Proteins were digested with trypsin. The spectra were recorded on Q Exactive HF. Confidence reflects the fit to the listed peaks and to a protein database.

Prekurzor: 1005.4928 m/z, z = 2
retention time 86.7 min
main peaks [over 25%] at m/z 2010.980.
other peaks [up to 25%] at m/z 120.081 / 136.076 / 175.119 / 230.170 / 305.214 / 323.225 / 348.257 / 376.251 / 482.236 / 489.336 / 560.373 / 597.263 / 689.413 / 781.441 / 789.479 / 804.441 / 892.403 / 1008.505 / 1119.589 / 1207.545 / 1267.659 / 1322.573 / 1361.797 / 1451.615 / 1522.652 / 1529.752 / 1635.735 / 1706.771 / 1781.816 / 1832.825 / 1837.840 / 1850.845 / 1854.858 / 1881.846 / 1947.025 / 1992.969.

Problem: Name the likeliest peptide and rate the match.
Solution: [TMTpro]-ALAEDSDIFFDYSGR
Match confidence: confident, 99%

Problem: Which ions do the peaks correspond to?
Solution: {"y1+": 175.12, "y4+": 482.24, "y5+": 597.26, "b1+": 376.25, "b2+": 489.34, "b3+": 560.37, "b4+": 689.41, "b5+": 804.44, "b8+": 1119.59, "a1+": 348.26, "imm. F": 120.08, "imm. Y": 136.08, "intact tag": 305.21}

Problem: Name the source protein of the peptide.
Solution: Cytoplasmic dynein 1 intermediate chain 1 (Dync1i1, Q63100), residues 242 to 256; it is shared, with other genes numbering 1.

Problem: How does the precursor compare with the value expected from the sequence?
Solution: Computed m/z 1005.4924, giving +0.4 ppm error.

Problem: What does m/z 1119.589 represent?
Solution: The m/z 1119.589 peak is b8+, meaning the first 8 residues (ALAEDSDI), charge 1+.

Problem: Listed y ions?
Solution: y1, y4 and y5.